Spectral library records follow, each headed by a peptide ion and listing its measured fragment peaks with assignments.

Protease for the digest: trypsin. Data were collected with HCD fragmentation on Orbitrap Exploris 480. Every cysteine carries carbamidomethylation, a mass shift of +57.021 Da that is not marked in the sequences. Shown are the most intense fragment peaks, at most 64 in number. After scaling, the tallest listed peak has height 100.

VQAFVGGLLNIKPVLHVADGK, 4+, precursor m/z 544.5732
<peaks>
<110.071, 4> H immonium;
<117.102, 6>;
<120.081, 22> F immonium;
<129.102, 9> y1-H2O+;
<136.076, 12>;
<141.102, 2>;
<147.112, 3> y1+;
<156.102, 3>;
<159.092, 3>;
<173.129, 6>;
<175.119, 12>;
<183.113, 4>;
<185.165, 4>;
<191.118, 11>;
<199.180, 3>;
<200.139, 3> a2+;
<201.123, 100>;
<204.134, 6> y2+;
<207.113, 2>;
<211.108, 5> b2-NH3+;
<211.180, 2>;
<215.139, 12>;
<219.113, 8>;
<219.149, 5>;
<228.134, 16> b2+;
<229.118, 42>;
<239.175, 2>;
<243.134, 14>;
<271.176, 3> a3+;
<288.203, 4>;
<299.172, 3> b3+;
<314.170, 5>;
<314.693, 2>;
<319.161, 2> y3+;
<342.201, 6>;
<348.192, 4>;
<390.198, 3> y4+;
<457.256, 2>;
<471.245, 3>;
<474.281, 9>;
<489.266, 3> y5+;
<616.356, 50>;
<626.326, 3> y6+;
<628.377, 13>;
<637.330, 6>;
<645.882, 2> y12++;
<646.383, 2> y12++ 13C;
<717.415, 5>;
<727.387, 5>;
<739.408, 2> y7+;
<745.398, 50>;
<751.373, 2>;
<768.376, 2>;
<800.394, 3>;
<815.984, 8> y16++;
<816.485, 10> y16++ 13C;
<850.440, 4>;
<858.482, 44>;
<859.485, 52>;
<865.519, 4> y17++;
<874.514, 3>;
<888.529, 6>;
<935.530, 10> y9+;
<1063.630, 4> y10+
</peaks>
Match probability: 99%